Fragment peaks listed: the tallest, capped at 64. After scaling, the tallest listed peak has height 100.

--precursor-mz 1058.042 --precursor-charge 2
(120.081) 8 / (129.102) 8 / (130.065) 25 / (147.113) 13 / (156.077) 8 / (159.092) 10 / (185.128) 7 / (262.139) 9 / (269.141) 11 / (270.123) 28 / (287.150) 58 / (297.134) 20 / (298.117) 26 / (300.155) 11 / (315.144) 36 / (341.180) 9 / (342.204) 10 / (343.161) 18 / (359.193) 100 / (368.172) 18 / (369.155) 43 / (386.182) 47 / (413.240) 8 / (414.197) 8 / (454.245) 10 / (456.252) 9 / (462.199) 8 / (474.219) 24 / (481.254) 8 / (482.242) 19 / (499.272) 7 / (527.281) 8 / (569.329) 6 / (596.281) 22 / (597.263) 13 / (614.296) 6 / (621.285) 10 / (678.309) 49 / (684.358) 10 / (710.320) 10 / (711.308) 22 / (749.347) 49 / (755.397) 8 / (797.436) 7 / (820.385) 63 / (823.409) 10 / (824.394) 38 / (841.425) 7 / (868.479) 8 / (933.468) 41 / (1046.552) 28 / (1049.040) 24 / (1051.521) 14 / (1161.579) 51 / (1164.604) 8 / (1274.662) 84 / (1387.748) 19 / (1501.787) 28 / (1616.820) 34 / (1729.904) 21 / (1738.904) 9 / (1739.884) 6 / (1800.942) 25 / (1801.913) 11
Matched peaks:
y3 359.193
y12 1274.662
y8 820.385
a2 287.150
y11 1161.579
y6 678.309
y7 749.347
b3 386.182
b3-NH3 369.155
y9 933.468
b7-NH3 824.394
b2 315.144
y15 1616.820
y10 1046.552
y14 1501.787
b2-NH3 298.117
y17 1800.942
y4 474.219
precursor-H2O++ 1049.040
b5-H2O 596.281
b6-NH3 711.308
y16 1729.904
b2-H2O 297.134
y13 1387.748
b4-NH3 482.242
LDN internal 343.161
b3-H2O 368.172
b9-H2O 1051.521
y1 147.113
b5-NH3 597.263
ALD internal 300.155
imm(W) 159.092
ILD internal 342.204
b6-H2O 710.320
b7-H2O 823.409
y5 621.285
y3-H2O 341.180
y2 262.139
b4-H2O 481.254
ALDN internal 414.197
y1-H2O 129.102
DIIA internal 413.240
imm(F) 120.081
b10-H2O 1164.604
AL internal 185.128
b7 841.425
b5 614.296
Plausible peptides:
- QWALDNILDIIAAGFDPDK	firm
Formula: C97H147N23O30; Intensity explained: 87%; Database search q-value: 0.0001; Order taken from the database: Q1-W2

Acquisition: Experimental condition: organism: Metallosphaera javensis; material: whole cells; treatment: none (host monoculture). Proteins were proteolysed with trypsin. MS2 spectra: HCD, acquired on Orbitrap Exploris 480.